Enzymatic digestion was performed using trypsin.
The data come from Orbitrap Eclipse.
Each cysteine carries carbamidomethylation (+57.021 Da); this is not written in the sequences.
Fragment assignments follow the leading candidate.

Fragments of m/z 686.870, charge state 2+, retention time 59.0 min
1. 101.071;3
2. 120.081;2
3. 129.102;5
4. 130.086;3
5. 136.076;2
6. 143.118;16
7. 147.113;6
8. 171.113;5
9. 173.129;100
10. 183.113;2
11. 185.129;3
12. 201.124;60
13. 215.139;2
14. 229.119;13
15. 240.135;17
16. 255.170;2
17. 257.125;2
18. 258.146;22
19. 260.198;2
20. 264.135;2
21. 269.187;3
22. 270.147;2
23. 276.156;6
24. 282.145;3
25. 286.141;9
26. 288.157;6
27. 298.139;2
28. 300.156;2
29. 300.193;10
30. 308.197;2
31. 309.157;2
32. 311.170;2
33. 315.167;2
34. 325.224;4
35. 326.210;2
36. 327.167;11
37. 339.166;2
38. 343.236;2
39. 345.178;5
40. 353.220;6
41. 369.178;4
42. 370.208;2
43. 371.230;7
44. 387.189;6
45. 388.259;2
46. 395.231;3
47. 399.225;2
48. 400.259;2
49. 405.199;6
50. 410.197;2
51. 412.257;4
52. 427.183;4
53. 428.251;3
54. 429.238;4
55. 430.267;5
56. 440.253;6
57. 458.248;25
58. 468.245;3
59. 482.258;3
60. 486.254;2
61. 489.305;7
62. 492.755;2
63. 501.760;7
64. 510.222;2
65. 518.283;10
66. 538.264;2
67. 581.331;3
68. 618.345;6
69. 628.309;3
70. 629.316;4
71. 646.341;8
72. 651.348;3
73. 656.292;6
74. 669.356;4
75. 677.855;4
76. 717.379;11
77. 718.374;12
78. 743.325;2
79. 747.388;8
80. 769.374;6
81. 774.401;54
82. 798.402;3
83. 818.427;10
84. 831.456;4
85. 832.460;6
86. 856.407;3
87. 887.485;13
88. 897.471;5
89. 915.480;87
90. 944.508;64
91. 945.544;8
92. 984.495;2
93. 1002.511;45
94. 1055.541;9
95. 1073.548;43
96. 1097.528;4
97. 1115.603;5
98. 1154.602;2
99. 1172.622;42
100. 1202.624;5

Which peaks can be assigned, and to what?
* 147.113 = y(1) +K
* 276.156 = y(2) +E
* 405.199 = y(3) +E
* 518.283 = y(4) +L
* 646.341 = y(5) +Q
* 717.379 = y(6) +A
* 774.401 = y(7) +G
* 887.485 = y(8) +L
* 944.508 = y(9) +G
* 1073.548 = y(10) +E
* 1172.622 = y(11) +V
* 201.124 = b(2) +TV
* 300.193 = b(3) +V
* 429.238 = b(4) +E
* 486.254 = b(5) +G
* 129.102 = y(1)-H2O
* 130.086 = y(1)-NH3
* 258.146 = y(2)-H2O
* 387.189 = y(3)-H2O
* 629.316 = y(5)-NH3
* 1055.541 = y(10)-H2O
* 1154.602 = y(11)-H2O
* 183.113 = b(2)-H2O
* 468.245 = b(5)-H2O
* 581.331 = b(6)-H2O
* 173.129 = a(2)
* 229.119 = int VE
* 257.125 = int GAQ
* 282.145 = int EGL-H2O
* 286.141 = int VEG
* 300.156 = int EGL
* 370.208 = int LGAQ
* 399.225 = int VEGL
* 101.071 = imm(Q)

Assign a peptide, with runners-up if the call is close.
TVVEGLGAQLEEK - 0.99
Likely co-fragmented peptide: GLSLSPAEETQLK (2+, m/z 686.87): b(2) 171.113, y(2) 260.198, b(4) 371.230, y(3) 388.259, y(4) 489.305, y(5) 618.345, y(6) 747.388, y(7) 818.427, y(8) 915.480, y(9) 1002.511, y(10) 1115.603, y(11) 1202.624